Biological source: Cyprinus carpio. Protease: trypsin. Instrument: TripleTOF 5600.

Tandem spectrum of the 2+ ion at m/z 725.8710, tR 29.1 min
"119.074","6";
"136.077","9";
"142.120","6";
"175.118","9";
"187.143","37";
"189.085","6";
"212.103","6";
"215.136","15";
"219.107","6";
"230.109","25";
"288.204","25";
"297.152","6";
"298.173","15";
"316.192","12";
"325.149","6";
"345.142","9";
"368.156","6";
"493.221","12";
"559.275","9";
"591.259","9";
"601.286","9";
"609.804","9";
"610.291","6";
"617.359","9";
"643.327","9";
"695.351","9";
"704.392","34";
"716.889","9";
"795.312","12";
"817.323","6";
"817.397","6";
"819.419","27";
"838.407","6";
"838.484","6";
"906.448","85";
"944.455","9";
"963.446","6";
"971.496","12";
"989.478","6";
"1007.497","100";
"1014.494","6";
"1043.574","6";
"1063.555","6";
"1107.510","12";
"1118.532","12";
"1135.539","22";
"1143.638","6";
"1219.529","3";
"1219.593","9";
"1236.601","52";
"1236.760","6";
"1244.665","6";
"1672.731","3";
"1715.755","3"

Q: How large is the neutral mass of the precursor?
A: 1449.727 Da, found by subtracting 1.00728 from the m/z and multiplying the difference by 2.

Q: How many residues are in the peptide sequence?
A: Residues: 13.

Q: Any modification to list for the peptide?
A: None.

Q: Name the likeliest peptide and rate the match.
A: TITQTSDSSLEIR - 99%

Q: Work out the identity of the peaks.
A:
* 175.118 = y1
* 288.204 = y2
* 617.359 = y5
* 704.392 = y6
* 819.419 = y7
* 906.448 = y8
* 1007.497 = y9
* 1236.601 = y11
* 215.136 = b2
* 989.478 = y9-H2O
* 1118.532 = y10-NH3
* 559.275 = y10-H2O^2+
* 609.804 = y11-H2O^2+
* 610.291 = y11-NH3^2+
* 298.173 = b3-H2O
* 187.143 = a2
* 189.085 = int(TS)

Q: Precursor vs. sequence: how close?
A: Error in ppm: -2.5 (calculated m/z 725.8728).